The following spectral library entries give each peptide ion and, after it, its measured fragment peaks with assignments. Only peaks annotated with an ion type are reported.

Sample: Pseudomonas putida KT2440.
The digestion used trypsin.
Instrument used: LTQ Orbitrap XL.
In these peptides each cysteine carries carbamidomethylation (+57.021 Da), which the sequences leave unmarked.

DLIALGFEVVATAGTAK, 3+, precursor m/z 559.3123
1150.597 | 6 "y12"; 946.523 | 10 "y10"; 859.448 | 3 "b8"; 817.469 | 17 "y9"; 718.405 | 57 "y8";
619.338 | 94 "y7"; 601.330 | 6 "y7-H2O"; 548.300 | 47 "y6"; 447.258 | 16 "y5"; 413.238 | 24 "b4";
376.218 | 15 "y4"; 342.201 | 25 "b3"; 334.137 | 11 "int GFE"; 277.117 | 5 "int FE"; 229.118 | 61 "b2";
205.097 | 7 "int GF"; 201.123 | 100 "a2"; 185.127 | 15 "int IA"; 177.102 | 6 "int GF-CO"; 157.133 | 11 "int IA-CO";
120.080 | 19 "immonium F"
Confidence: 99%

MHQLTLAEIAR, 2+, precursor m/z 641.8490
1014.592 | 65 "y9"; 997.570 | 3 "y9-NH3"; 886.532 | 34 "y8"; 773.448 | 26 "y7"; 672.408 | 5 "y6";
576.327 | 24 "y10^2+"; 559.319 | 8 "y5"; 397.164 | 33 "b3"; 269.106 | 100 "b2"; 266.125 | 2 "int HQ";
241.110 | 12 "a2"; 175.119 | 8 "y1"; 110.071 | 10 "immonium H"
Confidence: 99%